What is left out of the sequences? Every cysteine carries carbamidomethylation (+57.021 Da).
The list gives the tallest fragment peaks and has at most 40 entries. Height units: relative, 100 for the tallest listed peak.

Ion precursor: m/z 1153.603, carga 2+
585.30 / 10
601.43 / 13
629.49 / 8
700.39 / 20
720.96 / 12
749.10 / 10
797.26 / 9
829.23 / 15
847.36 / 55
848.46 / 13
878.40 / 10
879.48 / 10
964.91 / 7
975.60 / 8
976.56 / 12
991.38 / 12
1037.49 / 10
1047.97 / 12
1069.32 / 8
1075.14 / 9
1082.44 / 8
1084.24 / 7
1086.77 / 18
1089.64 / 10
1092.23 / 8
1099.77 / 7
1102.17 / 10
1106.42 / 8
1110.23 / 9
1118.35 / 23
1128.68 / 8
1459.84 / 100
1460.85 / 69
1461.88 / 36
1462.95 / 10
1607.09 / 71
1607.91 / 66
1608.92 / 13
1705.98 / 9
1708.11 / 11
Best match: DPSGPFVFPAYSAVELIAQGIK (probable, 90%)
PTMs: none; Elemental formula: C109H164N24O31; Bonds covered: 7 of 21; Organism: Pseudomonas putida; Stretches of unproven order: D1-P2, S3-G4, P5-F6, P9-Y11, S12-L16, I17-K22
Marked peaks:
- b6, 601.43
- y6, 629.49
- b7, 700.39
- b8, 847.36
- b8 iso1, 848.46
- y18++, 975.60
- y20++, 1047.97
- y11, 1128.68
- y14, 1459.84
- y14 iso1, 1460.85
- y15, 1607.09
- y15 iso1, 1607.91
- y16, 1705.98

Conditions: Source species: Pseudomonas putida KT2440. Conditions of this sample: strain: KT2440; material: PHA granules; medium: M63 nitrogen-limited minimal medium with 15 mM sodium octanoate; time: 24 hours; extract: sucrose gradient granule isolation. Proteins were digested with trypsin. Spectra from LTQ Orbitrap Velos, fragmentation method CID. MS2 resolution: low (0.5 m/z tolerance).